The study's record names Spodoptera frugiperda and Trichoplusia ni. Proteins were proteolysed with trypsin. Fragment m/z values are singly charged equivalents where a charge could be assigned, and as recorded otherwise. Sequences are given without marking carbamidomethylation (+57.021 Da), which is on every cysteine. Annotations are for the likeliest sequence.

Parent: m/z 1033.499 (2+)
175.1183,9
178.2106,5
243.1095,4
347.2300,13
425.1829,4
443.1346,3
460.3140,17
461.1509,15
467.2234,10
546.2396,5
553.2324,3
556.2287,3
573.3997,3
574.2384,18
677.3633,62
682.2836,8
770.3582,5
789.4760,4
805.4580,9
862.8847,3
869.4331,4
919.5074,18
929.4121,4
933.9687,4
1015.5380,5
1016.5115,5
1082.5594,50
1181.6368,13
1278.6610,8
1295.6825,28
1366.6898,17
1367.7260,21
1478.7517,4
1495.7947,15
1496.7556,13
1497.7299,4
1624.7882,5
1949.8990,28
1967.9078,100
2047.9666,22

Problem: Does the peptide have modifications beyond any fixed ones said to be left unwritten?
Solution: The answer is no.

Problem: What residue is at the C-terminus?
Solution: Arginine, i.e. R.

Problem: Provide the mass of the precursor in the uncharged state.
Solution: 2064.983 Da, i.e. (m/z − 1.00728) × 2.

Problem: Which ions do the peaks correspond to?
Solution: y1 175.12, y3 467.22, y5 677.36, y6 805.46, y7 919.51, y8 1082.56, y9 1181.64, y10 1295.68, y11 1366.69, y14++ 869.43, y10-NH3 1278.66, y12-NH3 1478.75, b5-H2O 425.18, b6-H2O 553.23, b7-H2O 682.28, internal NQ 243.11

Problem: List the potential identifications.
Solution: EAAGNQEANVYNKPIYER [confident]